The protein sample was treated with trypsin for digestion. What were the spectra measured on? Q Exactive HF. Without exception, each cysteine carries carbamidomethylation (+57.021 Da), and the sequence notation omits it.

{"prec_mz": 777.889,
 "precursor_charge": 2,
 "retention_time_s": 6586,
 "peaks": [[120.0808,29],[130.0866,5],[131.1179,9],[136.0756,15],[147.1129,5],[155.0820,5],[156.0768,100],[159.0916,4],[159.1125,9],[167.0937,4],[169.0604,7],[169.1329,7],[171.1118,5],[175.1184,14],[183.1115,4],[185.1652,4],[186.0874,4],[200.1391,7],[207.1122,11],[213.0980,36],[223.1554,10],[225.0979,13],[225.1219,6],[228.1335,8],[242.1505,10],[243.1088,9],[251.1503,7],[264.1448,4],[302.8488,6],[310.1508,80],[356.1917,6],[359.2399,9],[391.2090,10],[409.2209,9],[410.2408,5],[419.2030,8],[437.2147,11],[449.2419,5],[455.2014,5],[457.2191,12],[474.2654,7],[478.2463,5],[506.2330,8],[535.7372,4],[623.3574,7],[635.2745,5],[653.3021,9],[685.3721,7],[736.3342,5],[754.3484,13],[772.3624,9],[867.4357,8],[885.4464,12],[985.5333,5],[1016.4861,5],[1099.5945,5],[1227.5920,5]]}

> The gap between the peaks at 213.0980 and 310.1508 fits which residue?
Gap of 97.0528 observed, consistent with residue mass 97.0528 for proline (P).

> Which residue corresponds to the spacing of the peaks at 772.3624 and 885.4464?
Delta = 113.0840; match: leucine or isoleucine (L/I) (residue mass 113.0841).

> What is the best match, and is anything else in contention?
EGIHSFTLVNFPGH
Conf.: almost certain, 99%

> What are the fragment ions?
y1 = 156.0768, y2 = 213.0980, y3 = 310.1508, y4 = 457.2191, b4 = 437.2147, b7 = 772.3624, b8 = 885.4464, b2-H2O = 169.0604, b4-H2O = 419.2030, b5-H2O = 506.2330, b6-H2O = 653.3021, b7-H2O = 754.3484, b8-H2O = 867.4357, a4 = 409.2209, int PG = 155.0820, int GI = 171.1118, int IH-CO = 223.1554, int HS = 225.0979, int IH = 251.1503, int SFTL = 449.2419, immonium F = 120.0808
Apparently also in the isolation window: GQGIVLDEPSVVAIR/2 at m/z 776.94, with y1 = 175.1184, b2 = 186.0874, b3 = 243.1088, b4 = 356.1917, y3 = 359.2399, y9 = 985.5333